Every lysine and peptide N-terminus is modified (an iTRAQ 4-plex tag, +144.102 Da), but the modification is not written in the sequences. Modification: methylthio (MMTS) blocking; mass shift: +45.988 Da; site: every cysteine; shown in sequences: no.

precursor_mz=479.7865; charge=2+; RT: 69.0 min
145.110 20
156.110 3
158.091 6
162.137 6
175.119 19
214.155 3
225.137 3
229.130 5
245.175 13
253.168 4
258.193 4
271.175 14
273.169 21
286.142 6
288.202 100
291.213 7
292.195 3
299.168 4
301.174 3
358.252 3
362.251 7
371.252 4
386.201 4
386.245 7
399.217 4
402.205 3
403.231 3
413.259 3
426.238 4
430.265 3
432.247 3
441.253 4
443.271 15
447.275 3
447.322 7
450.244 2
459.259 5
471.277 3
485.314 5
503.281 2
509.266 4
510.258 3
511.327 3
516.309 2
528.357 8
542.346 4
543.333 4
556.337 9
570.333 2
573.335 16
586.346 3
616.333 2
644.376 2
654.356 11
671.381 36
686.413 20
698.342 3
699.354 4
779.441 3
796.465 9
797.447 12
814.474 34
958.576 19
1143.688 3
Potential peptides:
#1 QLGLDLR	leaning, 65%
#2 QLGLDIR	doubtful, 30%
Leucine and isoleucine cannot be told apart here.
Precursor neutral mass: 957.558 Da
Peak annotations under the best match: 145.11 [tag ion], 158.09 [y1-NH3], 175.12 [y1], 245.18 [a1], 271.18 [y2-NH3], 273.17 [b1], 288.20 [y2], 358.25 [a2], 386.20 [y3-NH3], 386.25 [b2], 403.23 [y3], 443.27 [b3], 471.28 [prec-NH3^2], 516.31 [y4], 573.34 [y5], 654.36 [b5-NH3], 671.38 [b5], 686.41 [y6], 958.58 [prec]

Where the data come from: Origin (species): Acidithiobacillus ferrooxidans ATCC 53993. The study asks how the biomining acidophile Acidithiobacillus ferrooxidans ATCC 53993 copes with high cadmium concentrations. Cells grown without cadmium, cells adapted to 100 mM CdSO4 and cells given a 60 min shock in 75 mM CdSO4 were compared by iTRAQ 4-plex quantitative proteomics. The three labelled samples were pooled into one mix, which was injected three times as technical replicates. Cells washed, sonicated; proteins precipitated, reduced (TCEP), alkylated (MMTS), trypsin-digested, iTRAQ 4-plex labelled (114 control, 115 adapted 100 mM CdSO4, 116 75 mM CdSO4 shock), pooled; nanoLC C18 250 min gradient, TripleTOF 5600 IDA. The sample: strain: ATCC 53993; material: cells; itraq mix: control (114), adapted to 100 mM CdSO4 (115), 60 min shock in 75 mM CdSO4 (116). Digestion protease: trypsin. The mass spectrometer used for acquisition was TripleTOF 5600.